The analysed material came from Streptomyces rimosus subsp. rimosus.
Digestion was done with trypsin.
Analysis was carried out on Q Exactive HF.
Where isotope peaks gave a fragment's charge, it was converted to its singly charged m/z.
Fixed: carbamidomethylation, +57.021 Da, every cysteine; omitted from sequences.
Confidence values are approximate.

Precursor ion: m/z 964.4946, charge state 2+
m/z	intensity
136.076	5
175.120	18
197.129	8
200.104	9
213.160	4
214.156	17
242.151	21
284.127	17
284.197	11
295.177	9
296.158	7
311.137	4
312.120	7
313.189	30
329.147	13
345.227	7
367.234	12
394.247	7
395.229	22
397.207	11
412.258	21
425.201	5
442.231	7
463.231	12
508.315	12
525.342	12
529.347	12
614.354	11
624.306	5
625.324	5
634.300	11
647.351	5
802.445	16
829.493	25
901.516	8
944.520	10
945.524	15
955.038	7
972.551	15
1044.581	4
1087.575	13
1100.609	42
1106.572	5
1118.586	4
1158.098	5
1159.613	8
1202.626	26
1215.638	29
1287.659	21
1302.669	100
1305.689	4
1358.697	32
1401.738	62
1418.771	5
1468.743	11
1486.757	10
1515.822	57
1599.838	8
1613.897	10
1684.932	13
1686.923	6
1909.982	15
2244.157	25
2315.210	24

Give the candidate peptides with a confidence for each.
QAELQAEADAVSADLGLAR (high)

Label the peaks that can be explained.
175.120 (y1), 200.104 (b2), 242.151 (GLA internal), 284.197 (LGL internal), 311.137 (b3-H2O), 312.120 (b3-NH3), 313.189 (LQA internal), 329.147 (b3), 425.201 (b4-NH3), 442.231 (b4), 529.347 (y5), 624.306 (b6-NH3), 802.445 (y8), 901.516 (y9), 972.551 (y10), 1087.575 (y11), 1287.659 (y13), 1358.697 (y14), 1468.743 (y15-H2O), 1486.757 (y15), 1599.838 (y16)

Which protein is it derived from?
Uncharacterized protein (SRIMR7_39985, A0ABY3ZG48), residues 22 to 40.

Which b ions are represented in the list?
b2, b3 and b4.